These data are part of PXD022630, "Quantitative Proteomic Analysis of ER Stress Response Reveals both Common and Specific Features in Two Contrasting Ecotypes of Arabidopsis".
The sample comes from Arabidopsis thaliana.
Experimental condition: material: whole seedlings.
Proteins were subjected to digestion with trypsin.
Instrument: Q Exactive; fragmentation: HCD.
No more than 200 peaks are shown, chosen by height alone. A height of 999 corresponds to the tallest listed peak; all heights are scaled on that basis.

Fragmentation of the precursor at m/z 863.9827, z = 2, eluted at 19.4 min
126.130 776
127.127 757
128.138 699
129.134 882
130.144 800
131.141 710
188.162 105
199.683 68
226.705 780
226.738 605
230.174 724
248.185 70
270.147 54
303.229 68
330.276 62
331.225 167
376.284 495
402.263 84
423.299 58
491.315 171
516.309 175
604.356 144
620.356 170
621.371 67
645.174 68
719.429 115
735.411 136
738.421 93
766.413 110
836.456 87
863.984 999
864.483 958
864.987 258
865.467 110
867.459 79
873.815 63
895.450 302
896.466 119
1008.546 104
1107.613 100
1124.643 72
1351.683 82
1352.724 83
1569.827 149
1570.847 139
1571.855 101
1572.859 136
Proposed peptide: (+229.16)-TANSYEIVEDK(+229.16) [very strong]
Modifications: a TMT 6/10/11-plex tag on the N-terminus and a TMT 6/10/11-plex tag on K11
Precursor error: +18.4 ppm
Bonds covered: 10 of 10
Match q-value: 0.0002
Observed mass: 1725.951 Da
Peaks accounted for: 863.984 prec^2; 864.483 prec^2+i; 129.134 reporter; 130.144 reporter; 126.130 reporter; 127.127 reporter; 230.174 tag ion; 131.141 reporter; 128.138 reporter; 376.284 y1; 895.450 b6; 864.987 prec^2+2i; 516.309 b3; 491.315 y2; 620.356 y3; 331.225 b1; 896.466 b6+i; 719.429 y4; 766.413 b5; 1008.546 b7; 1107.613 b8; 738.421 a5; 402.263 b2; 1351.683 b10; 867.459 a6; 1124.643 y7; 303.229 a1